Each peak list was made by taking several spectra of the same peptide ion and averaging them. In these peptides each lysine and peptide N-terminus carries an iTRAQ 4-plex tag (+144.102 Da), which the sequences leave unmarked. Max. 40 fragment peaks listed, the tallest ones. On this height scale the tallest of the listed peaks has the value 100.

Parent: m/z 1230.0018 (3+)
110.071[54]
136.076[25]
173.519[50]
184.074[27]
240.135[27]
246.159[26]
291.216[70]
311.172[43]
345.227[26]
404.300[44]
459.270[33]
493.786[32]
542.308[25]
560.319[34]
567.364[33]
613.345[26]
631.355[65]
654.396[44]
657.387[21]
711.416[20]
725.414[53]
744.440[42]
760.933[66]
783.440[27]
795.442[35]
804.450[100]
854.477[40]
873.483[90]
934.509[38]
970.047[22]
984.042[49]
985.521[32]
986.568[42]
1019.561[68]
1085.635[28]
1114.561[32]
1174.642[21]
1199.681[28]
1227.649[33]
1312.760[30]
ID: TVNTALEIVNLHASPYVAPAAAIIEMAESYLK
Confidence in the match: 99%
Lower-ranked matches: none
Modified residues: only the fixed ones
Elemental formula: C162[13C]6H271N39[15N]2O49S
Intensity explained: 89%
Bonds covered: 27 of 31
Order not fixed by the main ion series: P15-Y16, P19-A22
Labelled peaks:
* 110.071 = imm. H
* 136.076 = imm. Y
* 240.135 = int(APA)
* 246.159 = b1
* 291.216 = y1
* 311.172 = int(APAA)
* 345.227 = b2
* 404.300 = y2
* 459.270 = b3
* 542.308 = b4-H2O
* 560.319 = b4
* 567.364 = y3
* 613.345 = b5-H2O
* 631.355 = b5
* 654.396 = y4
* 725.414 = b12(2+)
* 744.440 = b6
* 760.933 = b13(2+)
* 783.440 = y5
* 795.442 = b14-H2O(2+)
* 804.450 = b14(2+)
* 854.477 = y6
* 873.483 = b7
* 934.509 = b16(2+)
* 984.042 = b17(2+)
* 985.521 = y7
* 986.568 = b8
* 1019.561 = b18(2+)
* 1085.635 = b9
* 1114.561 = y8
* 1174.642 = b22(2+)
* 1199.681 = b10
* 1227.649 = y9
* 1312.760 = b11

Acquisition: Species sampled: Plasmodium falciparum. Fragmentation type: HCD.